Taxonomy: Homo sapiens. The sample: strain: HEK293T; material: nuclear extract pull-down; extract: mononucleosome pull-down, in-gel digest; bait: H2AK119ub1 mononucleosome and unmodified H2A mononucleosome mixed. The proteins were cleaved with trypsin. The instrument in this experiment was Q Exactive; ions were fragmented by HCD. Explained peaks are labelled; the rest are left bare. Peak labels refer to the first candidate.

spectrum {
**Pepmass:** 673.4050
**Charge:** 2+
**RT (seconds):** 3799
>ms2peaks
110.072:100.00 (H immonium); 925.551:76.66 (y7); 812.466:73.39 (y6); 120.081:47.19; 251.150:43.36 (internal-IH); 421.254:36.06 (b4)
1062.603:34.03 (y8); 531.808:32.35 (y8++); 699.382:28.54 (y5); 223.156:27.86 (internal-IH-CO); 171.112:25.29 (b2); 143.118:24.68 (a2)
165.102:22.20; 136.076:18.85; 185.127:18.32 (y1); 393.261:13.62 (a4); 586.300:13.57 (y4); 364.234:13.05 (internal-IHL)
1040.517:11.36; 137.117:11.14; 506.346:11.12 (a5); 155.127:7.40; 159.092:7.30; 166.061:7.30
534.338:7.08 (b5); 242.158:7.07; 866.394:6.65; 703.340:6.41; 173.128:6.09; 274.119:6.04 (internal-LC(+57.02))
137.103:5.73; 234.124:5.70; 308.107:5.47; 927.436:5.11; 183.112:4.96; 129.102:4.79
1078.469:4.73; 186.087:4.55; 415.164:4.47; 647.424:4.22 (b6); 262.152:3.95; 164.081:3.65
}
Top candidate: AVIHLLLC(+57.02)QLR(+10.01), 99%
Chemical formula: C54[13C]6H106N14[15N]4O14S; Calculated monoisotopic mass: 1344.7939 Da; Intensity explained: 74%; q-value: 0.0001; Protein match: DNA-directed RNA polymerase I subunit RPA1 (POLR1A, O95602); Position in protein: 115-125; Species: Homo sapiens; Neutral mass: 1344.795 Da; Order not shown by the fragments: A1-V2, C8-L10